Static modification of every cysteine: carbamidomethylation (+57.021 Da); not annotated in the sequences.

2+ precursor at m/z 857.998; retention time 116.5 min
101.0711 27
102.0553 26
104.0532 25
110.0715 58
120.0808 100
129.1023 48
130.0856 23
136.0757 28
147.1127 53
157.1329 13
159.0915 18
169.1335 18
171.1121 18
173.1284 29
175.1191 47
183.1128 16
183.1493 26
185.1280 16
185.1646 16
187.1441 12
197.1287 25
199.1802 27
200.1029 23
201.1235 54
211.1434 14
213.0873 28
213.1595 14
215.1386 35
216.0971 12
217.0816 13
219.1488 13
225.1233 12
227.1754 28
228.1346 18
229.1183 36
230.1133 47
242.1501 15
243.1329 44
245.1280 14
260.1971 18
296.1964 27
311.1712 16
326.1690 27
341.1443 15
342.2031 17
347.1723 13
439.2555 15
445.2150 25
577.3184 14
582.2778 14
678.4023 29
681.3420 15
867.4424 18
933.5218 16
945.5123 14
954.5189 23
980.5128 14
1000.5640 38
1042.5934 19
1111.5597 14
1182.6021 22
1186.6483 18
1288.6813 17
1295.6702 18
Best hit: ELVFALWQQLGAVLK, high
Mods: none | Elemental formula: C83H131N19O20 | Theoretical neutral mass: 1713.9818 Da | Matched intensity: 30% | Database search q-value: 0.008 | Protein match: WD repeat-containing protein 81 (WDR81, Q562E7) | Position in protein: 900-914 | Measured neutral mass: 1713.981 Da
Annotated peaks: y1 (147.1127); y2 (260.1971); y9 (1042.5934); b2 (243.1329); b3 (342.2031); y1-H2O (129.1023); y1-NH3 (130.0856); b2-H2O (225.1233); a1 (102.0553); a2 (215.1386); internal-GAV (228.1346); internal-LGA (242.1501); immonium Q (101.0711); immonium F (120.0808); immonium W (159.0915)

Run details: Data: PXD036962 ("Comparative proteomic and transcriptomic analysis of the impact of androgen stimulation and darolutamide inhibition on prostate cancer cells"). Taxon: Homo sapiens. The sample: strain: VCaP; material: prostate cancer cell line. Cleavage enzyme: trypsin. Spectra were acquired by HCD fragmentation; the instrument was Q Exactive Plus.